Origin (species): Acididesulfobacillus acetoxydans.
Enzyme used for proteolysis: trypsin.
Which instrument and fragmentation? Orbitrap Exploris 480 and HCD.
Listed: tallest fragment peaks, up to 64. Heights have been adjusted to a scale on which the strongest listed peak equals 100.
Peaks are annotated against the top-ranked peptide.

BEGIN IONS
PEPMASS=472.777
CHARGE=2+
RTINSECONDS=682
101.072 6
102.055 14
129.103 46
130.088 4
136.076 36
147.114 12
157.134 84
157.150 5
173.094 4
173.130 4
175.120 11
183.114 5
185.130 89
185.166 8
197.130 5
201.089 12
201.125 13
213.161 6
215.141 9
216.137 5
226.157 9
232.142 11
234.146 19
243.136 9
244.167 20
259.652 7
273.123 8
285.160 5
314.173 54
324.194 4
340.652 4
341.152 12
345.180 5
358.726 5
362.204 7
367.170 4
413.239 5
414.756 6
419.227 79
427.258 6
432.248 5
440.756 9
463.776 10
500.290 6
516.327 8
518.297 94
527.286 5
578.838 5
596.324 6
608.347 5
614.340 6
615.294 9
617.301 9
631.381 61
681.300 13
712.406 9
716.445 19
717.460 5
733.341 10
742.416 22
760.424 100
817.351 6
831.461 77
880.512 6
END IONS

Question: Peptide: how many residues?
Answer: Residue count: 9.

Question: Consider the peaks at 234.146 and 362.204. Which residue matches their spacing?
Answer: Subtraction gives 128.058, which matches the residue mass of glutamine (Q) (128.059).

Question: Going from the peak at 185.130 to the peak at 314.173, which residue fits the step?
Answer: They sit 129.043 apart, and that matches glutamate (E) (residue mass 129.043).

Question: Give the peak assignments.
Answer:
- 101.072: imm(Q)
- 102.055: imm(E)
- 129.103: y1-18
- 130.088: y1-17
- 147.114: y1
- 157.134: a2
- 173.094: internal-AE-28
- 185.130: b2
- 185.166: internal-IV-28
- 201.089: internal-AE
- 213.161: internal-IV
- 215.141: internal-EI-28
- 216.137: y2-18
- 234.146: y2
- 243.136: internal-EI
- 259.652: y5(2+)
- 273.123: internal-GQS
- 285.160: internal-VGQ
- 314.173: b3
- 345.180: y3-17
- 362.204: y3
- 413.239: internal-AEIV
- 419.227: y4
- 427.258: b4
- 463.776: prec-18(2+)
- 500.290: y5-18
- 518.297: y5
- 631.381: y6
- 742.416: y7-18
- 760.424: y7
- 831.461: y8

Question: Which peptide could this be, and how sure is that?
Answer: LAEIVGQSK
Estimated confidence: 0.99

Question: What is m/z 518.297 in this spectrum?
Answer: The ion observed at m/z 518.297 is y5. It represents the last 5 residues (VGQSK), charge 1+.

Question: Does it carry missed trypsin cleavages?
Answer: Zero missed sites.